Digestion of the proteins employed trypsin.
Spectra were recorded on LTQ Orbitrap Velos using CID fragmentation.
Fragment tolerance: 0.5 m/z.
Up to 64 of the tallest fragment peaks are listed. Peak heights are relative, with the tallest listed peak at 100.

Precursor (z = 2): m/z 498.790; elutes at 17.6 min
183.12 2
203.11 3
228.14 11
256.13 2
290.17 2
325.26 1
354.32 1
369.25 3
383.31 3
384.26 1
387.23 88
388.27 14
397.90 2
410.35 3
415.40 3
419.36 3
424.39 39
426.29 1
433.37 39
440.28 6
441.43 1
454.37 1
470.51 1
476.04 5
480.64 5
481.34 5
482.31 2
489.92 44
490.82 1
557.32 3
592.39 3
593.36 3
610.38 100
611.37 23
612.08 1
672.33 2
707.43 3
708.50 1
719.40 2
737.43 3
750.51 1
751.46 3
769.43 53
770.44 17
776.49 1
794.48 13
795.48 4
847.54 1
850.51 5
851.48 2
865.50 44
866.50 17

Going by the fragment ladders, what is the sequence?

For precursor m/z 498.790 and charge 2+: neutral mass 995.565 Da.

y ions, from the C-terminus, starting at water plus a proton (19.018):
y2 203.11: +184.09 = a gap consistent with A + L/I, or P + S
y3 290.17: +87.06 = S
y4 387.23: +97.06 = P
y6 557.32: +170.09 = a gap consistent with A + V, or G + L/I
y7 672.33: +115.01 = D
y8 769.43: +97.10 = P
Intact peptide (MH+) less the final y ion: 227.14 = a gap consistent with A + R, or K/Q + V, or L/I + N

For the b series, read from the N-terminus and start from a proton (1.007):
b2 228.14: +227.13 = a gap consistent with A + R, or K/Q + V, or L/I + N
b4 440.28: +212.14 = a gap consistent with D + P, or L/I + V
b6 610.38: +170.10 = a gap consistent with A + V, or G + L/I
b7 707.43: +97.05 = P
b8 794.48: +87.05 = S
b9 865.50: +71.02 = A
From the final b ion to the whole peptide (MH+ minus water): 113.06 = L/I

These steps get as far as [227.13 Da]PD[170.10 Da]PSAL, leaving the gaps open. Read L as L or I.

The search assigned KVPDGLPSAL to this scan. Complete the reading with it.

227.13 Da is KV, whose residues add up to 227.163.
170.10 Da is GL, whose residues add up to 170.106.
Whole peptide: calculated 995.565 Da, measured 995.565.

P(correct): 0.99
Matched peaks:
- y2, 203.11
- b2, 228.14
- y3, 290.17
- y4-H2O, 369.25
- y4, 387.23
- y4 M+1, 388.27
- b9 2+, 433.37
- b4, 440.28
- b4 M+1, 441.43
- p-H2O 2+, 489.92
- y6, 557.32
- b6-H2O, 592.39
- b6-NH3, 593.36
- b6, 610.38
- b6 M+1, 611.37
- y7, 672.33
- b7, 707.43
- b7 M+1, 708.50
- y8-H2O, 751.46
- y8, 769.43
- y8 M+1, 770.44
- b8, 794.48
- b8 M+1, 795.48
- y9-H2O, 850.51
- y9-H2O M+1, 851.48
- b9, 865.50
- b9 M+1, 866.50